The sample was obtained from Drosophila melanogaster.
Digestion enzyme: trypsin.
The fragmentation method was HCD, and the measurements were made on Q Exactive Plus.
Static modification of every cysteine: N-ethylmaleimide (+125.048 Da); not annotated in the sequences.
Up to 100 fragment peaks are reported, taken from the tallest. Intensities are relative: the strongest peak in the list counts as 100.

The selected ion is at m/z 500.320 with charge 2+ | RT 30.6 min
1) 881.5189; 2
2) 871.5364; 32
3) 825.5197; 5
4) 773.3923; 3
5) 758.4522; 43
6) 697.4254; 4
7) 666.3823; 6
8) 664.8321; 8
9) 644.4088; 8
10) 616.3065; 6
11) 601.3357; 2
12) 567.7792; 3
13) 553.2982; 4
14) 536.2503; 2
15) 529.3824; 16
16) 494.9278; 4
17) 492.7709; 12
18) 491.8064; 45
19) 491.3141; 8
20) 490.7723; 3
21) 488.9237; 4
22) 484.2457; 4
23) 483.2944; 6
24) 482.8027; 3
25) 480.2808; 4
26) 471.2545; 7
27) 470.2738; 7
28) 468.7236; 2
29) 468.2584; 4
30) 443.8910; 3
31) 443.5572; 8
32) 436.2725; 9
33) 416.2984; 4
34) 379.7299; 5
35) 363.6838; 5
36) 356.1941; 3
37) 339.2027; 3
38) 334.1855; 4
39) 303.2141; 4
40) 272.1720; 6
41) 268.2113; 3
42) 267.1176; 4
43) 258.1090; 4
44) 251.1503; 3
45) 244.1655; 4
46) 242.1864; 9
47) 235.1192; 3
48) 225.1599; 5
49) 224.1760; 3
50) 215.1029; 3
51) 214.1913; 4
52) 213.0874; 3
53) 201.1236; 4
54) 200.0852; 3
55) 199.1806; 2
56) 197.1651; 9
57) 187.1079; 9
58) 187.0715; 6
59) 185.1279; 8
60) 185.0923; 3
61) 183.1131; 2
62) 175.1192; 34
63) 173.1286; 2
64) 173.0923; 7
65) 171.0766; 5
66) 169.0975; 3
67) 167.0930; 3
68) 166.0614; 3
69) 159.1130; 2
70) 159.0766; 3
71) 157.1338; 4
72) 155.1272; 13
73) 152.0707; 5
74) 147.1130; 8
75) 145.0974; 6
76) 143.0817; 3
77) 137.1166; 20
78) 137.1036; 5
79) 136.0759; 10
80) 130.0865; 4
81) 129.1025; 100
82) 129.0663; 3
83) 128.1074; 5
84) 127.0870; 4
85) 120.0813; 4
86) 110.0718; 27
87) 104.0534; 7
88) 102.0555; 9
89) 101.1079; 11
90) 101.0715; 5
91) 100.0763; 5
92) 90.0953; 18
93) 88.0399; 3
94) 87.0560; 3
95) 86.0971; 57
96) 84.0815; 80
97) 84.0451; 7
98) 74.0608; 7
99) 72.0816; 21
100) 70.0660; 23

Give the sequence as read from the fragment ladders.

The 2+ precursor at m/z 500.320 corresponds to a neutral mass of 998.625 Da.

Here is the y series, read from the C-terminus and starting from water plus a proton (19.018):
y1 175.1192: +156.1014 = R
y2 303.2141: +128.0949 = K
y3 416.2984: +113.0843 = L/I
y4 529.3824: +113.0840 = L/I
y5 644.4088: +115.0264 = D
y6 758.4522: +114.0434 = N
y7 871.5364: +113.0842 = L/I
Spacing between the final y ion and MH+: 128.10 = K

Stepping through the b ions from the N-terminus, beginning from a proton (1.007):
b2 242.1864: +241.1791 = a gap that may be K + L/I (this step gives no order)
b4 471.2545: +229.0681 = a gap that may be D + N (this step gives no order)
b6 697.4254: +226.1709 = perhaps L/I + L/I
b7 825.5197: +128.0943 = K
From: last b ion; to: whole peptide (MH+ - H2O); difference: 156.10 = R

It matches KLNDLIKR, which is 998.624 Da by calculation. Caveat: nothing in these steps tells L from I.

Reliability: secure, 99%
Ion assignments: 84.0815 [Imm-K-17]; 86.0971 [Imm-L/I]; 87.0560 [Imm-N]; 88.0399 [Imm-D]; 101.1079 [a1]; 175.1192 [y1]; 214.1913 [a2]; 224.1760 [b2-18]; 225.1599 [b2-17]; 242.1864 [b2]; 303.2141 [y2]; 339.2027 [b3-17]; 379.7299 [y6^2+]; 416.2984 [y3]; 436.2725 [y7^2+]; 471.2545 [b4]; 491.3141 [p-18^2+]; 491.8064 [p-17^2+]; 529.3824 [y4]; 644.4088 [y5]; 697.4254 [b6]; 758.4522 [y6]; 825.5197 [b7]; 871.5364 [y7]